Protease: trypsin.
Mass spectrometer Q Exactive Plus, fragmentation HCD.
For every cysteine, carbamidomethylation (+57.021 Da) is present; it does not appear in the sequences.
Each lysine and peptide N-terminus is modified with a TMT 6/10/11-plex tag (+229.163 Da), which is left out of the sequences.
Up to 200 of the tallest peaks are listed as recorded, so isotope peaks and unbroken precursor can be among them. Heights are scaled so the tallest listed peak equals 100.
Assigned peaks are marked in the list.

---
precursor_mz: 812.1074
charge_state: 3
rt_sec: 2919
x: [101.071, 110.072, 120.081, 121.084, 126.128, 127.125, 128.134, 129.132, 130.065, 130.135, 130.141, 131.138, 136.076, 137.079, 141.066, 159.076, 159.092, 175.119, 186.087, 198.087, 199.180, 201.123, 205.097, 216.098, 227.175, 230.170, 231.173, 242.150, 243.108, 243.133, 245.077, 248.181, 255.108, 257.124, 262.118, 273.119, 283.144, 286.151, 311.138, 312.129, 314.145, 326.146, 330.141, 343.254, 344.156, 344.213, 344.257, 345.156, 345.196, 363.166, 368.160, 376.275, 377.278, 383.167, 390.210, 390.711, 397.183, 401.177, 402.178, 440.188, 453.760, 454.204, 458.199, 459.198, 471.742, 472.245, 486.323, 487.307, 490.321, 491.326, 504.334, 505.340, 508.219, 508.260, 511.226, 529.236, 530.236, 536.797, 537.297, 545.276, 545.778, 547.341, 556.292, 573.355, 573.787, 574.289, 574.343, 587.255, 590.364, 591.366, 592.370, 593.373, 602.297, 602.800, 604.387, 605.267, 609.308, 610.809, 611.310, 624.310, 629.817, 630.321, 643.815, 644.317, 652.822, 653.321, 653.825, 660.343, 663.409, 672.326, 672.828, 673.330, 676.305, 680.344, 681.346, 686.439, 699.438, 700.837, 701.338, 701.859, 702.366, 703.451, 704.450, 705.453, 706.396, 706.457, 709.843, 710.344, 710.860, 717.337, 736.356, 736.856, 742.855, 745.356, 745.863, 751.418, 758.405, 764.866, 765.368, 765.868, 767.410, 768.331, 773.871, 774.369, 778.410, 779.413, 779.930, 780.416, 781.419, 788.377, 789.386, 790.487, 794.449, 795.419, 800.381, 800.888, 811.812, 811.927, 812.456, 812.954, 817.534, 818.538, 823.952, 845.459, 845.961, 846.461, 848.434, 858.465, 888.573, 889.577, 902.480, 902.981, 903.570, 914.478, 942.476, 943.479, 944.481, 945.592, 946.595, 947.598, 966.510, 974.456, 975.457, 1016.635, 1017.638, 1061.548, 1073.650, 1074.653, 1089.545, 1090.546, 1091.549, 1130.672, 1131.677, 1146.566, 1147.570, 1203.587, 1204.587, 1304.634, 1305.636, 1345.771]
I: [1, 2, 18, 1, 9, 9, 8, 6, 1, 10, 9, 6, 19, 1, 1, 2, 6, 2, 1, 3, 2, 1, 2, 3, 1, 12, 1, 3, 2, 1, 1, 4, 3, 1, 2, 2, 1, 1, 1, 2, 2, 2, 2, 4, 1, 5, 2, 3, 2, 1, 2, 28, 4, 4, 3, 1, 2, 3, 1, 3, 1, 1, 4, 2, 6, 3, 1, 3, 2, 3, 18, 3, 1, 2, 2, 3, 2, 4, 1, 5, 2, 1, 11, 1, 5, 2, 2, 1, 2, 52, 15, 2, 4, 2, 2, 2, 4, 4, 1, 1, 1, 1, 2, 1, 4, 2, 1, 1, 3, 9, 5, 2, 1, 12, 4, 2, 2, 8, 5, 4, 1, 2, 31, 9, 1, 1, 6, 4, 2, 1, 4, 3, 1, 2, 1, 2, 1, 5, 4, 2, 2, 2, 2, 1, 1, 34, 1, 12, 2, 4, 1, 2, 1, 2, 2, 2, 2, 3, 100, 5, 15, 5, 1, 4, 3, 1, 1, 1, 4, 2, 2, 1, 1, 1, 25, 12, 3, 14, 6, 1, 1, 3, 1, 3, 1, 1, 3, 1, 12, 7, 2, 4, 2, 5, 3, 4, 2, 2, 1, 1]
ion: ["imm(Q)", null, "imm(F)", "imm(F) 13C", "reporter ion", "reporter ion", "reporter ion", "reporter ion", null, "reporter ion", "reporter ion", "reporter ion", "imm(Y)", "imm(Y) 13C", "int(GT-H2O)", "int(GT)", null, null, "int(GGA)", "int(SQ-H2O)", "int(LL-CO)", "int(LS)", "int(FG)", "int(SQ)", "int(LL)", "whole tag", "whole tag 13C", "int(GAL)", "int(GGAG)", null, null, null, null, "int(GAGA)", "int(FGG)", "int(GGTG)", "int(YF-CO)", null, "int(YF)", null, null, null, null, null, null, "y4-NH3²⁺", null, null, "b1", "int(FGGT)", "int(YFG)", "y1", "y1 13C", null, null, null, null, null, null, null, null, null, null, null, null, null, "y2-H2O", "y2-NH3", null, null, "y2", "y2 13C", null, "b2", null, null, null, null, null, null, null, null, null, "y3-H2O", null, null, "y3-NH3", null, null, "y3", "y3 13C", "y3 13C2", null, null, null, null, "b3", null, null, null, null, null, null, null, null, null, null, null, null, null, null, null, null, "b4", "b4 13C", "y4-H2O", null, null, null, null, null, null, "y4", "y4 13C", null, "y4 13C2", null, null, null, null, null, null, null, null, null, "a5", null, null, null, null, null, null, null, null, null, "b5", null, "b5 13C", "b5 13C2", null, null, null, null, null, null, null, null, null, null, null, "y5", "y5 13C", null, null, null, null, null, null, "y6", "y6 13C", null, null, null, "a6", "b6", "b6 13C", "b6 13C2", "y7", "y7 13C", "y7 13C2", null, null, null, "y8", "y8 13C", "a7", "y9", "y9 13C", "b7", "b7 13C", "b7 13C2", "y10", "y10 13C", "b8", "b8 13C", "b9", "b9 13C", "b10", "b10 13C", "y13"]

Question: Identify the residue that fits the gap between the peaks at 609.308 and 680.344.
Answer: The gap comes to 71.036. The residue that fits is alanine (A), residue mass 71.037.

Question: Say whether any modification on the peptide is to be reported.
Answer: No modifications to list.

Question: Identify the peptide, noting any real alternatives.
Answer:
1. DYTAVYFGGTGGAGALLSQK 99%

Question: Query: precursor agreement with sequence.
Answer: The calculated m/z comes out at 812.1055, for an error of +2.4 ppm.

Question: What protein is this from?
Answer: Fe-S-containing hydro-lyase (DQK91_19505, A0A6P1ZCN0), residues 116 to 135.

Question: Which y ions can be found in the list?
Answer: y1, y2, y3, y4, y5, y6, y7, y8, y9, y10 and y13.